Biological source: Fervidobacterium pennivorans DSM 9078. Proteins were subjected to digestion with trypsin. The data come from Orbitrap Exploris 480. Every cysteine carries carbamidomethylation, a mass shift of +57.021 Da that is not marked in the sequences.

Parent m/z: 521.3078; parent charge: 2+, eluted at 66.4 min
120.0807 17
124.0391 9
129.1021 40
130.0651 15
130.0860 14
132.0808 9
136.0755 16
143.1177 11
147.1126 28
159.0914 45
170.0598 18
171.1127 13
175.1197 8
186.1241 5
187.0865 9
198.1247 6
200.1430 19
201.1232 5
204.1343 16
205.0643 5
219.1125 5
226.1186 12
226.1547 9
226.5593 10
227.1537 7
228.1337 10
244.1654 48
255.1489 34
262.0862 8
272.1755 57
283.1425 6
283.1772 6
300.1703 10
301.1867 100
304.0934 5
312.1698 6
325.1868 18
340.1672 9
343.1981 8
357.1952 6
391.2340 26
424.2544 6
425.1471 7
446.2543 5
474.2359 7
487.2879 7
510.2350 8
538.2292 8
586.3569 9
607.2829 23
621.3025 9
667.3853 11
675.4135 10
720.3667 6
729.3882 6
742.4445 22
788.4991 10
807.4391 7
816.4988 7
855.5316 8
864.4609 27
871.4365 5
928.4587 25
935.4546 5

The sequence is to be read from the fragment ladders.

Precursor neutral mass is 1040.601 Da (m/z 521.3078, charge state 2+).

y ladder, read from the C-terminal end, beginning with water plus a proton (19.018):
y1 147.1126: +128.0948 = K
y2 204.1343: +57.0217 = G
y3 301.1867: +97.0524 = P
y5 487.2879: +186.1012 = a mass that would fit S + V
y6 586.3569: +99.0690 = V
y? 742.4445: +156.0876 = a mass that would fit R, or G + V
y? 855.5316: +113.0871 = L/I
Delta mass, final y ion to intact peptide (MH+): 186.08 = W

b ions: N-terminus first, starting mass one proton (1.007):
b2 300.1703: +299.1630 = a mass that would fit L/I + W
b3 357.1952: +57.0249 = G

Across the two ladders, b 357.1952 to the complement of y 586.3569: 99.06 = V

These singly charged ions give only part of the sequence: WLGVV[gap 186.1012]PGK. L = Leu or Ile.

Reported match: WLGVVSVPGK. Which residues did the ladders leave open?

Gap 186.1012 -> SV (186.100)
Whole peptide: calculated 1040.602 Da, measured 1040.601.

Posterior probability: 99%
What each peak is:
| m/z | ion |
|---|---|
| 129.10 | y1-18 |
| 130.09 | y1-17 |
| 147.11 | y1 |
| 159.09 | W immonium |
| 186.12 | y2-18 |
| 204.13 | y2 |
| 272.18 | a2 |
| 283.18 | y3-18 |
| 300.17 | b2 |
| 301.19 | y3 |
| 343.20 | int GVVS |
| 357.20 | b3 |
| 487.29 | y5 |
| 586.36 | y6 |
| 742.44 | y8 |
| 855.53 | y9 |